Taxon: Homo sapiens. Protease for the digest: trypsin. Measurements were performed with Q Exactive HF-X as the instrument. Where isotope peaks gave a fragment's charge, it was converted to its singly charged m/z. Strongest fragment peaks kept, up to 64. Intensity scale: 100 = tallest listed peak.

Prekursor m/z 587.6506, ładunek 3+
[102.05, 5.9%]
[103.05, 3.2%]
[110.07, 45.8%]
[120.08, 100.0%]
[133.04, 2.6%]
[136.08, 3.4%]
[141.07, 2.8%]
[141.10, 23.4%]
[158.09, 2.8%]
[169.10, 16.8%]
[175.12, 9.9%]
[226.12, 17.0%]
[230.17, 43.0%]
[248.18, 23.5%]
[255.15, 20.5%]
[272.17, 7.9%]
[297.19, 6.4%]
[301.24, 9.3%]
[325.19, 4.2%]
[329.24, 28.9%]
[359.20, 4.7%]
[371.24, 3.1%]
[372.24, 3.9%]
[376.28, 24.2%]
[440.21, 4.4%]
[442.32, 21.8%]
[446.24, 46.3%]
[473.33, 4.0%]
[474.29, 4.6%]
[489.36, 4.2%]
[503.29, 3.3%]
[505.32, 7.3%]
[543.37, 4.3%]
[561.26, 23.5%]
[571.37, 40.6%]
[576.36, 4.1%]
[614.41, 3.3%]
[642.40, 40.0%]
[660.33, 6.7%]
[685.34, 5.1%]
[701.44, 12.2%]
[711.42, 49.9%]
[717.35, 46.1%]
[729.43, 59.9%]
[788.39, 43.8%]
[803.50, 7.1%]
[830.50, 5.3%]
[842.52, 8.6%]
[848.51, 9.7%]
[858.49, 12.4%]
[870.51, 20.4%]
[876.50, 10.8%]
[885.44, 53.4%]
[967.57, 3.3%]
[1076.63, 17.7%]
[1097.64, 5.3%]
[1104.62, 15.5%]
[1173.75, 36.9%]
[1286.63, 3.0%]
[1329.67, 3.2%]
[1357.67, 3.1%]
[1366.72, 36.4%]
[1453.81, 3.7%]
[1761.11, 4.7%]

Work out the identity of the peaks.
* 175.12 = y1 +R
* 272.17 = y2 +P
* 359.20 = y3 +S
* 446.24 = y4 +S
* 561.26 = y5 +D
* 660.33 = y6 +V
* 717.35 = y7 +G
* 788.39 = y8 +A
* 885.44 = y9 +P
* 329.24 = b1 +[TMT6plex]-V
* 442.32 = b2 +I
* 571.37 = b3 +E
* 642.40 = b4 +A
* 729.43 = b5 +S
* 876.50 = b6 +F
* 158.09 = y1-NH3
* 255.15 = y2-NH3
* 711.42 = b5-H2O
* 858.49 = b6-H2O
* 301.24 = a1
* 543.37 = a3
* 614.41 = a4
* 701.44 = a5
* 848.51 = a6
* 141.10 = int. PA-CO
* 169.10 = int. PA
* 226.12 = int. PAG
* 325.19 = int. PAGV
* 440.21 = int. PAGVD
* 102.05 = immonium E
* 120.08 = immonium F
* 230.17 = intact tag

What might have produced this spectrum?
[TMT6plex]-VIEASFPAGVDSSPR
Estimated probability: 99%
Lower-ranked matches: none

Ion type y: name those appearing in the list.
y1, y2, y3, y4, y5, y6, y7, y8 and y9.

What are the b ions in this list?
b1, b2, b3, b4, b5 and b6.